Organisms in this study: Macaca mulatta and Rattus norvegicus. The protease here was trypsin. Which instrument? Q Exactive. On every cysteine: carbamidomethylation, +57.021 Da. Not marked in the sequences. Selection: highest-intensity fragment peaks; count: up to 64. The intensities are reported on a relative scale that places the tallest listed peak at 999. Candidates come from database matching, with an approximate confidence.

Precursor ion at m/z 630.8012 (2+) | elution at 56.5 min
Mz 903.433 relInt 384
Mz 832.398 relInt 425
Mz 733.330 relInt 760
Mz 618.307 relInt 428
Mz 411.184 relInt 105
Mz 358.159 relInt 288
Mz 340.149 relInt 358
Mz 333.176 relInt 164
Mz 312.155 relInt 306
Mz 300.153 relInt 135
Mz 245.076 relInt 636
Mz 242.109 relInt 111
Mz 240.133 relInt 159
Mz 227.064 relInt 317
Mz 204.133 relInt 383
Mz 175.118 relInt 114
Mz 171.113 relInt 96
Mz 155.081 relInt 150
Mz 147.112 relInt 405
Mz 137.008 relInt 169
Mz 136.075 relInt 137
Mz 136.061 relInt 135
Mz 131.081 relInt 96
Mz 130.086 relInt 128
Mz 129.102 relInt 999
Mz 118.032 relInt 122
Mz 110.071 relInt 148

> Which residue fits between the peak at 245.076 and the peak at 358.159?
Delta = 113.083; match: leucine or isoleucine (L/I) (residue mass 113.084).

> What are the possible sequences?
#1 EDIAVN[Deamidated]GEVEGK | 99%

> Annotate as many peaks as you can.
129.102 → y1-H2O
130.086 → y1-NH3
147.112 → y1
171.113 → int(AV)
204.133 → y2
227.064 → b2-H2O
245.076 → b2
300.153 → int(DIA)
333.176 → y3
340.149 → b3-H2O
358.159 → b3
411.184 → b4-H2O
618.307 → y6
733.330 → y7
832.398 → y8
903.433 → y9

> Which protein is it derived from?
Neurofilament medium polypeptide (NEFM, F6XT64, Macaca mulatta), residues 801 to 812 (not unique: other genes encoding it, 1).

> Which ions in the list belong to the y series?
y1, y2, y3, y6, y7, y8 and y9.

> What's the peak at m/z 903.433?
m/z 903.433 = y9; the last 9 residues (AVNGEVEGK), charge 1+.

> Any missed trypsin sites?
Missed sites: 0.